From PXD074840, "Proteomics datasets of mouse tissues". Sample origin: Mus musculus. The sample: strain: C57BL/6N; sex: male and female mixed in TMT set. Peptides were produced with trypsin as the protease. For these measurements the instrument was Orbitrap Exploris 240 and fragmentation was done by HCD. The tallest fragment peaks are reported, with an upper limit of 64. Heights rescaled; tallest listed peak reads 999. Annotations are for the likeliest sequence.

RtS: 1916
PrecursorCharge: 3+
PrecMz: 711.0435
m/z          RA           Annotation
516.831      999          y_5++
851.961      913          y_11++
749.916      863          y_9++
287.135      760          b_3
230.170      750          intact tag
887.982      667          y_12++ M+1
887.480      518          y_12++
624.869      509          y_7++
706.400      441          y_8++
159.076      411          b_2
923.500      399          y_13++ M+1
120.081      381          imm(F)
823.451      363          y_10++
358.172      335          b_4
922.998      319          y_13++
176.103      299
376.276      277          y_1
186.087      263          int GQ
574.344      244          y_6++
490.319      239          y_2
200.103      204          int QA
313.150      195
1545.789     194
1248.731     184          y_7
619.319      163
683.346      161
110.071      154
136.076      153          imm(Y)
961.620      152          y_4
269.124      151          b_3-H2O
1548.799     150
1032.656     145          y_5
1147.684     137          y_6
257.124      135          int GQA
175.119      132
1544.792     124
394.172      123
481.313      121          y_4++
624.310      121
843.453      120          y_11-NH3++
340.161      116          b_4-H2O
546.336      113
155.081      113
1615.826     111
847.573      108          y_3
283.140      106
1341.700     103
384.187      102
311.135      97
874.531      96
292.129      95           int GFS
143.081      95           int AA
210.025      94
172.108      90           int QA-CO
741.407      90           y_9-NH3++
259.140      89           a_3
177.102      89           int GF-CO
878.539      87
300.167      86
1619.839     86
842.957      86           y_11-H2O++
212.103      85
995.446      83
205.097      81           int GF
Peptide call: TGQAAGFSYTDANK(tmt)NK(tmt)
Reliability: firm
Other possibilities: nothing close
PTMs: a TMT 6/10/11-plex tag on K14 and a TMT 6/10/11-plex tag on K16
Chemical formula: C87[13C]8H149N23[15N]2O30
Intensity explained: 79%
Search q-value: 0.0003
Source protein: Cytochrome c, somatic (Cycs, P62897)
Organism: Mus musculus
Stretches of unproven order: T1-G2